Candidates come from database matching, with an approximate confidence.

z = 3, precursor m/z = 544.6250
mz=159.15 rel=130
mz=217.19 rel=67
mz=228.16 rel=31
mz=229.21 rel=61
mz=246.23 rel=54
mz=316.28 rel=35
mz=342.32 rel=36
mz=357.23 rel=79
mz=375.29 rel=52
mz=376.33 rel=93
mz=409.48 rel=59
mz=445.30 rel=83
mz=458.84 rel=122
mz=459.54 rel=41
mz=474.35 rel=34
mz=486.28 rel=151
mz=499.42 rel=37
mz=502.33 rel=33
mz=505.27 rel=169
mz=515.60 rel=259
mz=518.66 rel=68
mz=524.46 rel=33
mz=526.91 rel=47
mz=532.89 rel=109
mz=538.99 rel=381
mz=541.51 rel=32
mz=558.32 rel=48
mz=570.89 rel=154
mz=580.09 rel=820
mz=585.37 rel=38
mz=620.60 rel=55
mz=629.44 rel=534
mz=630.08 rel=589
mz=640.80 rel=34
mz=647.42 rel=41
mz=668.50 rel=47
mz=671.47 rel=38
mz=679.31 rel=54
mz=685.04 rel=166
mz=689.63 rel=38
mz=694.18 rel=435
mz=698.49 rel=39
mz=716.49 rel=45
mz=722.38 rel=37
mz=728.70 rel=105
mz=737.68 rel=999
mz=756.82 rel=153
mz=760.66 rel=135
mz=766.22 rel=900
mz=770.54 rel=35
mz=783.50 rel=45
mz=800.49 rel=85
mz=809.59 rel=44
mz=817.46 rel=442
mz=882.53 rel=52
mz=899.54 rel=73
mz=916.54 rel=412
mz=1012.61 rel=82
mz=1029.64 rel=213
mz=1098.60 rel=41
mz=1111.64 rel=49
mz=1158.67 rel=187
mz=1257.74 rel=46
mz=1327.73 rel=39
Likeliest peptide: TGSEVEIVGLRDTQK - confident, 99%
Molecular formula: C68H118N20O26
Calculated monoisotopic mass: 1630.8526 Da
Error: +0.3 ppm
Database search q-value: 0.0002
Residues whose order the peaks leave open: R11-D12, Q14-K15
Ions assigned:
mz=159.15 rel=130 ion=b(2)
mz=217.19 rel=67 ion=?
mz=228.16 rel=31 ion=b(3)-H2O
mz=229.21 rel=61 ion=?
mz=246.23 rel=54 ion=?
mz=316.28 rel=35 ion=?
mz=342.32 rel=36 ion=?
mz=357.23 rel=79 ion=b(4)-H2O
mz=375.29 rel=52 ion=b(4)
mz=376.33 rel=93 ion=y(3)
mz=409.48 rel=59 ion=y(7)++
mz=445.30 rel=83 ion=?
mz=458.84 rel=122 ion=y(8)++
mz=459.54 rel=41 ion=?
mz=474.35 rel=34 ion=?
mz=486.28 rel=151 ion=y(13)-H2O+++ or y(13)-NH3+++
mz=499.42 rel=37 ion=?
mz=502.33 rel=33 ion=?
mz=505.27 rel=169 ion=y(14)-H2O+++ or y(14)-NH3+++
mz=515.60 rel=259 ion=y(9)++
mz=518.66 rel=68 ion=?
mz=524.46 rel=33 ion=?
mz=526.91 rel=47 ion=?
mz=532.89 rel=109 ion=?
mz=538.99 rel=381 ion=prec-H2O+++
mz=541.51 rel=32 ion=?
mz=558.32 rel=48 ion=?
mz=570.89 rel=154 ion=y(10)-H2O++
mz=580.09 rel=820 ion=y(10)++
mz=585.37 rel=38 ion=b(6)-H2O
mz=620.60 rel=55 ion=?
mz=629.44 rel=534 ion=y(11)++
mz=630.08 rel=589 ion=?
mz=640.80 rel=34 ion=?
mz=647.42 rel=41 ion=y(5)
mz=668.50 rel=47 ion=?
mz=671.47 rel=38 ion=?
mz=679.31 rel=54 ion=b(13)++
mz=685.04 rel=166 ion=y(12)-H2O++
mz=689.63 rel=38 ion=?
mz=694.18 rel=435 ion=y(12)++
mz=698.49 rel=39 ion=?
mz=716.49 rel=45 ion=b(7)
mz=722.38 rel=37 ion=?
mz=728.70 rel=105 ion=y(13)-H2O++
mz=737.68 rel=999 ion=y(13)++
mz=756.82 rel=153 ion=?
mz=760.66 rel=135 ion=y(6)
mz=766.22 rel=900 ion=y(14)++
mz=770.54 rel=35 ion=?
mz=783.50 rel=45 ion=?
mz=800.49 rel=85 ion=y(7)-NH3
mz=809.59 rel=44 ion=?
mz=817.46 rel=442 ion=y(7)
mz=882.53 rel=52 ion=?
mz=899.54 rel=73 ion=y(8)-NH3
mz=916.54 rel=412 ion=y(8)
mz=1012.61 rel=82 ion=y(9)-NH3
mz=1029.64 rel=213 ion=y(9)
mz=1098.60 rel=41 ion=?
mz=1111.64 rel=49 ion=?
mz=1158.67 rel=187 ion=y(10)
mz=1257.74 rel=46 ion=y(11)
mz=1327.73 rel=39 ion=?

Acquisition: Sample conditions: run type: fraction series; organism: Candidatus Nanohaloarchaeum antarcticus with Halorubrum lacusprofundi (enrichment co-culture); material: cells (whole cell protein extract); extract: SDS-PAGE gel slice, in-gel trypsin digest; fraction: gel slice below 52 kDa. Enzymatic digestion was performed using trypsin. The spectra were recorded on Orbitrap Fusion Lumos. The fragment scans are low resolution (about ±0.5 m/z).